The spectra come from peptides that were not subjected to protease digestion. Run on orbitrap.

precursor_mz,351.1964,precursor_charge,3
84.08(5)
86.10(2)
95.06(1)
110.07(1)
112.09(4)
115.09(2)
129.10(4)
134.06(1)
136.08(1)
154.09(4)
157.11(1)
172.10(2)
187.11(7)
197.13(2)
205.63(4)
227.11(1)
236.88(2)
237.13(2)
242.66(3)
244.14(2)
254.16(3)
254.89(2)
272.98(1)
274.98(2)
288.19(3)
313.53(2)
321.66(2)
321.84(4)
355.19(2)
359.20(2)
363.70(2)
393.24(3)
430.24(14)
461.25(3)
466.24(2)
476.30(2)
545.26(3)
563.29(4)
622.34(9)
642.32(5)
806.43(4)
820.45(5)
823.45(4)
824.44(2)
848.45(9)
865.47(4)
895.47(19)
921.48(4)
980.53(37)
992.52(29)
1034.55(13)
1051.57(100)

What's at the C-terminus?
Alanine [A].

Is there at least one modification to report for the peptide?
No modification to report.

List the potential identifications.
RPRPDSRPA (0.99)

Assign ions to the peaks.
precursor 1051.57, y8 895.47, y4 430.24, b7-NH3 848.45, b5 622.34, y2 187.11, y6 642.32, b3²⁺ 205.63, imm. R-NH3 112.09, b7 865.47, b2 254.16, y5 545.26, b3-NH3 393.24, int PRPD 466.24, y6²⁺ 321.66, b6²⁺ 355.19, b2-NH3 237.13

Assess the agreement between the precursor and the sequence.
theoretical_mz=351.1967; error=-0.9 ppm.

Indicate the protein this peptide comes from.
Protein PRRC2C (PRRC2C, Q9Y520), residues 1150 to 1158.